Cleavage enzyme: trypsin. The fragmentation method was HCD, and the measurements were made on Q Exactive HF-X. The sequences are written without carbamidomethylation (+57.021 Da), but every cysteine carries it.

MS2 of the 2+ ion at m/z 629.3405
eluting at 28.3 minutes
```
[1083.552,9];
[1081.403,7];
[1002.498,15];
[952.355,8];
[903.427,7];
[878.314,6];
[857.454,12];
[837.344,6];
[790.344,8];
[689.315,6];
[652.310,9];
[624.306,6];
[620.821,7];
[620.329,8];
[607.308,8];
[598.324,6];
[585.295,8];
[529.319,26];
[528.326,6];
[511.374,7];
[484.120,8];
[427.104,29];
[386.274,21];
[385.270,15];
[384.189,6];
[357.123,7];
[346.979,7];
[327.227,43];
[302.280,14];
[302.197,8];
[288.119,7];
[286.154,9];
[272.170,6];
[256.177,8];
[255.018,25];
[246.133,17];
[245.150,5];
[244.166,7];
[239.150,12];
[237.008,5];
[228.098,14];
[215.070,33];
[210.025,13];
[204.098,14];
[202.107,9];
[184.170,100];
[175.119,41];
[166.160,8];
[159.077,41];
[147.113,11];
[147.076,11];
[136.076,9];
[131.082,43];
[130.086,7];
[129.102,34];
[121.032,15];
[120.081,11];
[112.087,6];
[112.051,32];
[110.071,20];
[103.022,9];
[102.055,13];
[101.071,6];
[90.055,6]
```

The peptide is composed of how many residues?
The peptide is 11 residues long.

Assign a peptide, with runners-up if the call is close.
VRVLTGCAPER
Certainty: very high

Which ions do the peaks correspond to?
immonium E = 102.055 | immonium R-NH3 = 112.087 | y1 = 175.119 | b2-NH3 = 239.150 | b2 = 256.177 | y2-H2O = 286.154 | y3-NH3 = 384.189 | precursor-H2O++ = 620.329 | precursor-NH3++ = 620.821 | y6 = 689.315 | y7 = 790.344 | b8 = 857.454 | y8 = 903.427 | y9 = 1002.498 | b10 = 1083.552

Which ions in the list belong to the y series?
y1, y6, y7, y8 and y9.

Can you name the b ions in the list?
b2, b8 and b10.

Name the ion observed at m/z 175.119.
The peak at m/z 175.119 is assigned to y1, which represents the last residue (R), charge 1+.

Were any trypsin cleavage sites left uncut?
1 skipped, after R2.